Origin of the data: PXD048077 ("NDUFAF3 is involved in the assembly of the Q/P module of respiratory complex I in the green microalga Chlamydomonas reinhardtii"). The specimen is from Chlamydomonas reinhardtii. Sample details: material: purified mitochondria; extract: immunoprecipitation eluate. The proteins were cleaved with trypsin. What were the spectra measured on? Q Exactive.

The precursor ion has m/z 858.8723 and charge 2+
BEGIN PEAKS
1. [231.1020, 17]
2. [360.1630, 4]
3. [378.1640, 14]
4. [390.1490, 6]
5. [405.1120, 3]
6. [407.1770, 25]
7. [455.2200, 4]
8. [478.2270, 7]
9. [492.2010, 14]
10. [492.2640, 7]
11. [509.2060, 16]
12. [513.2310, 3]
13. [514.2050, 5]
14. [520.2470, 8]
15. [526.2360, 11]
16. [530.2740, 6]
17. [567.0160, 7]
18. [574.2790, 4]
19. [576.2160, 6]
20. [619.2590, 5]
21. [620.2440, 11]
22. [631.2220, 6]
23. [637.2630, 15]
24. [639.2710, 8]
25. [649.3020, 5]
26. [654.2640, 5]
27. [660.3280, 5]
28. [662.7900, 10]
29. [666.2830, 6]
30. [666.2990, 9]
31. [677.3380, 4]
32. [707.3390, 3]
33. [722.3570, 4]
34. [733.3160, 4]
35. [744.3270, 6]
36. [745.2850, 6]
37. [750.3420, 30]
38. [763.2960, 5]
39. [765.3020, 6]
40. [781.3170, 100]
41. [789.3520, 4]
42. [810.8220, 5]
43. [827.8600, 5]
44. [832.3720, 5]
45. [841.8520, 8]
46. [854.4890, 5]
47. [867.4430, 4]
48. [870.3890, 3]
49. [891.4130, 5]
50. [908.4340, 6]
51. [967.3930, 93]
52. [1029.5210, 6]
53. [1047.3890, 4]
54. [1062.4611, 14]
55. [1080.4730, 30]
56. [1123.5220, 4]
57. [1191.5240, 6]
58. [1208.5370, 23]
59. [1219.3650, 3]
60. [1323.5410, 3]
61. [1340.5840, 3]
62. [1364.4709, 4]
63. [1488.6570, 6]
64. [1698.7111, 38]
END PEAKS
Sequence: TEFMQLWDGMESSR
P(correct): 99%
Modifications: none; Intensity explained: 60%; Bond coverage: 8 of 13; Source protein: AAA+ ATPase domain-containing protein (CHLRE_13g580050v5, A0A2K3D0B8); Order not fixed by the main ion series: T1-E2, G9-M10, E11-R14
Matched peaks: b2 = 231.1020, b3 = 378.1640, int. FMQ = 407.1770, y4 = 478.2270, b4 = 509.2060, b5-H2O = 619.2590, b5-NH3 = 620.2440, b5 = 637.2630, y6 = 666.2830, a6 = 722.3570, b6-NH3 = 733.3160, b6 = 750.3420, y7-H2O = 763.2960, y7 = 781.3170, y8 = 967.3930, y9-H2O = 1062.4611, y9 = 1080.4730, y10-NH3 = 1191.5240, y10 = 1208.5370